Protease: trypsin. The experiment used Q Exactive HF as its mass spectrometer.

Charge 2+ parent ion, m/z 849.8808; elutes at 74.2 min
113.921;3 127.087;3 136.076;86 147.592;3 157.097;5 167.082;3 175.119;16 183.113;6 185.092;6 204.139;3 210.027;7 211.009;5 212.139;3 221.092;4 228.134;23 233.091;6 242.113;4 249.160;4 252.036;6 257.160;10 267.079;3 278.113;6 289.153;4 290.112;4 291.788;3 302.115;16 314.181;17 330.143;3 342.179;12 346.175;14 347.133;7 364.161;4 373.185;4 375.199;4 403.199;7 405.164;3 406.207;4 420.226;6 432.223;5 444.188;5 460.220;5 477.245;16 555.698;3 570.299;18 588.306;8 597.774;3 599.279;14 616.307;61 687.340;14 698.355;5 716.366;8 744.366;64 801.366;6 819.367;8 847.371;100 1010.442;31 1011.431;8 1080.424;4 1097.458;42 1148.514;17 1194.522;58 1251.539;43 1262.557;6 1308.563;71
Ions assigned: y_1 at 175.119, y_5 at 616.307, y_6 at 687.340, y_7 at 744.366, y_8 at 847.371, y_9 at 1010.442, y_10 at 1097.458, y_11 at 1194.522, y_12 at 1251.539, y_13 at 1308.563, b_3 at 228.134, y_5-NH3 at 599.279, b_4-H2O at 373.185, int(PS-CO) at 157.097, int(PS-H2O) at 167.082, int(PS) at 185.092, int(YG) at 221.092, int(GPS) at 242.113, int(YC) at 267.079, int(YGG) at 278.113, imm(Y) at 136.076
Match: GGLYGGPSYCGAPTS[+27.9949]QR
Reliability: less likely, 25%
Next best: GGLYGGPSYCGAPT[+27.9949]SQR, less likely, 15%
Same sequence; the site is what is uncertain.
Neutral mass: 1697.747 Da